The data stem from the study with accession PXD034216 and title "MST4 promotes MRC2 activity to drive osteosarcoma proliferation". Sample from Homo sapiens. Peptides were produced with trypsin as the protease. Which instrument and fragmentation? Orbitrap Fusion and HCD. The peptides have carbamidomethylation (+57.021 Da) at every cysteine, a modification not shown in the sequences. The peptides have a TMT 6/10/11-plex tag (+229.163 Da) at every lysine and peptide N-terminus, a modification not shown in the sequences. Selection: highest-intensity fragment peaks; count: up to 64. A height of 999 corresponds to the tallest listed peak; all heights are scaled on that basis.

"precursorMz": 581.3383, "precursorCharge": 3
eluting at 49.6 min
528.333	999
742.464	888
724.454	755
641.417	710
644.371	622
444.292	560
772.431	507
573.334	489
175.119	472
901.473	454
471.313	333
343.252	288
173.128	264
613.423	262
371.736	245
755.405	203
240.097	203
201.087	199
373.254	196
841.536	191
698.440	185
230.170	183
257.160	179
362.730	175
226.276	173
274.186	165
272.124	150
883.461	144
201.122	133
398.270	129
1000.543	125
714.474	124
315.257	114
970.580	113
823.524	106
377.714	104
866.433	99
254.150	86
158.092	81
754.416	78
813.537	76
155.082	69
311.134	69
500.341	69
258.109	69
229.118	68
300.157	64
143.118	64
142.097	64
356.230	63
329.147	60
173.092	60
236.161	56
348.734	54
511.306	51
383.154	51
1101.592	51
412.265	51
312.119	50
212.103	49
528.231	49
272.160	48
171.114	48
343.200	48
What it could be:
* IQGLTVEQAEAVVR - 99%
Modifications: only the fixed ones
Chemical formula: C73[13C]4H133N20[15N]O24
Precursor error: -0.4 ppm
Intensity explained: 88%
Bonds covered: 13 of 13
Protein: Cytoplasmic dynein 1 heavy chain 1 (DYNC1H1, Q14204)
Protein positions: 3924-3937
Organism: Homo sapiens
Precursor neutral mass: 1740.993 Da
Order not fixed by the main ion series: none
Labelled peaks: 528.333 [b3]; 742.464 [b5]; 724.454 [b5-H2O]; 641.417 [b4]; 644.371 [y6]; 444.292 [y4]; 772.431 [y7]; 573.334 [y5]; 175.119 [y1]; 901.473 [y8]; 471.313 [b2]; 343.252 [b1]; 173.128 [internal-TV-CO]; 613.423 [a4]; 755.405 [y7-NH3]; 240.097 [internal-EQ-H2O]; 201.087 [internal-AE]; 373.254 [y3]; 841.536 [b6]; 230.170 [whole tag]; 257.160 [y2-NH3]; 274.186 [y2]; 272.124 [internal-AEA]; 883.461 [y8-H2O]; 201.122 [internal-TV]; 1000.543 [y9]; 714.474 [a5]; 315.257 [a1]; 970.580 [b7]; 823.524 [b6-H2O]; 377.714 [y7-H2O 2+]; 254.150 [internal-GLT-H2O]; 158.092 [y1-NH3]; 754.416 [y7-H2O]; 813.537 [a6]; 311.134 [internal-EQA-H2O]; 500.341 [a3]; 258.109 [internal-EQ]; 229.118 [internal-VE]; 300.157 [internal-EAV]; 143.118 [internal-GL-CO]; 356.230 [y3-NH3]; 329.147 [internal-EQA]; 173.092 [internal-AE-CO]; 511.306 [b3-NH3]; 1101.592 [y10]; 272.160 [internal-GLT]; 171.114 [internal-GL]